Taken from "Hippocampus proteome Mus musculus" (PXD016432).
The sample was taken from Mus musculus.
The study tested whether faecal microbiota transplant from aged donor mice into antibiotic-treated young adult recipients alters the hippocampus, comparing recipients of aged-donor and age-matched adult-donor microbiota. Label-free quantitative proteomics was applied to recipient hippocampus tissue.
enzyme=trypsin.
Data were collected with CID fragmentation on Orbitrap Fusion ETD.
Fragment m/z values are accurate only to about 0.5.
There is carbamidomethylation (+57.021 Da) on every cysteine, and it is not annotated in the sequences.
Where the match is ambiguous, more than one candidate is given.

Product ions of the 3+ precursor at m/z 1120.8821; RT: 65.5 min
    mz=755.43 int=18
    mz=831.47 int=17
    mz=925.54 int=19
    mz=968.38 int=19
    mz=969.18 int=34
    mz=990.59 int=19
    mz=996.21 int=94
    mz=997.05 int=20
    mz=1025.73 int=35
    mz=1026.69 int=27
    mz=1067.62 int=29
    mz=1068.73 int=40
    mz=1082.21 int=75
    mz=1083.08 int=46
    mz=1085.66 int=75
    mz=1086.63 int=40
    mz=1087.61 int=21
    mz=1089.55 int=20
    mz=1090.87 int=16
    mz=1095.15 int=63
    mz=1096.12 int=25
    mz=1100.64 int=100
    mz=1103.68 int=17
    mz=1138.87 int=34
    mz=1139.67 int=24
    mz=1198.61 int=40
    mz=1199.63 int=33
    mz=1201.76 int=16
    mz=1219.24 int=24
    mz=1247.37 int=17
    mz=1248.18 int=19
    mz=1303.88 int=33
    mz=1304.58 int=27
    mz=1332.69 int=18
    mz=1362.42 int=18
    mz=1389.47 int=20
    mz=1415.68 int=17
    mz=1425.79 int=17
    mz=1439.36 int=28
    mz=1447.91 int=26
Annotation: 755.43 is y7, 925.54 is y9 +GI, 1085.66 is y10 +C, 1198.61 is y11 +I, 1425.79 is y13 +NI, 996.21 is y26 3+, 831.47 is b7, 1332.69 is b11, 968.38 is b16 2+, 1025.73 is b17 2+ +N, 1082.21 is b18 2+ +I, 1138.87 is b19 2+ +I, 1247.37 is b21 2+ +CG, 1303.88 is b22 2+ +I, 1415.68 is b12-H2O, 1201.76 is y21 2+ or b10, 1086.63 is y10 M+1, 1199.63 is y11 M+1
Candidate: LFDLRADQELMTYSHDNIICGITSVSFSK, probability 90%
Elemental formula: C147H230N38O48S2
Monoisotopic mass: 3359.6166 Da
Mass error: +2.3 ppm
Backbone bonds with an ion: 10 of 28
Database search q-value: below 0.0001
Organism: Mus musculus
Observed mass: 3359.624 Da
Order not fixed by the main ion series: L1-D3, L4-D7, Q8-M11, T12-D16, T23-K29